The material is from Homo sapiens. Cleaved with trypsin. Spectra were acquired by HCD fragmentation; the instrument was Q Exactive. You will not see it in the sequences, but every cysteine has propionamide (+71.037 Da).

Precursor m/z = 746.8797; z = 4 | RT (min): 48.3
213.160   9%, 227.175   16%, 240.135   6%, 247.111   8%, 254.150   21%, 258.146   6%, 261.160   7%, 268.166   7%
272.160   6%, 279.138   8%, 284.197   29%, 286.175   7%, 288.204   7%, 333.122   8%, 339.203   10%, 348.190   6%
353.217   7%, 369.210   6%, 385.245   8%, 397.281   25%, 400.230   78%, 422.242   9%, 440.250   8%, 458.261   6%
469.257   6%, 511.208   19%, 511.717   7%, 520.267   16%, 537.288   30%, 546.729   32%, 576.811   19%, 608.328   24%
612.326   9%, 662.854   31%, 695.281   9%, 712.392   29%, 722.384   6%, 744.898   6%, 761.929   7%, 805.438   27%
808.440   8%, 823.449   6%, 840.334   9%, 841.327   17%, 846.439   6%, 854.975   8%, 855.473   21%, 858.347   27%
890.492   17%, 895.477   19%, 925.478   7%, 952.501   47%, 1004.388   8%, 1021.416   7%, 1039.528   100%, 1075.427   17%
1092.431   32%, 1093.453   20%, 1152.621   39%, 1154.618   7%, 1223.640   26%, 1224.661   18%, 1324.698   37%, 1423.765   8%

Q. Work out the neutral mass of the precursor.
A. With 1.00728 as the proton mass, (m/z − 1.00728) × 4 = 2983.490 Da.

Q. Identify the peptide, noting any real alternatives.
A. NAM[+15.9949]FNTYYALAVSVVTAISGSSLAHPQR
How sure: 99%

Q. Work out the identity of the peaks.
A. internal-AVS-H2O at 240.135, internal-VTA-H2O at 254.150, internal-AVS at 258.146, internal-VSV-H2O at 268.166, internal-VTA at 272.160, internal-LAV at 284.197, internal-VSV at 286.175, b3 at 333.122, internal-YAL at 348.190, internal-VSVV at 385.245, y3 at 400.230, y10^2+ at 520.267, y4 at 537.288, y11^2+ at 576.811, y5 at 608.328, y12^2+ at 612.326, y13^2+ at 662.854, b6 at 695.281, y14^2+ at 712.392, y15^2+ at 761.929, y16^2+ at 805.438, y7 at 808.440, b7-H2O at 840.334, b7-NH3 at 841.327, y17^2+ at 854.975, b7 at 858.347, y18^2+ at 890.492, y8 at 895.477, y9 at 952.501, b8-NH3 at 1004.388, b8 at 1021.416, y10 at 1039.528, b9-NH3 at 1075.427, b9 at 1092.431, y11 at 1152.621, y12 at 1223.640, y13 at 1324.698, y14 at 1423.765

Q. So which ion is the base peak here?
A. m/z 1039.528, ion y10, the last 10 residues (SGSSLAHPQR), charge 1+.

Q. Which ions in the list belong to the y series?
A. y3, y4, y5, y7, y8, y9, y10, y11, y12, y13, y14, y15, y16, y17 and y18.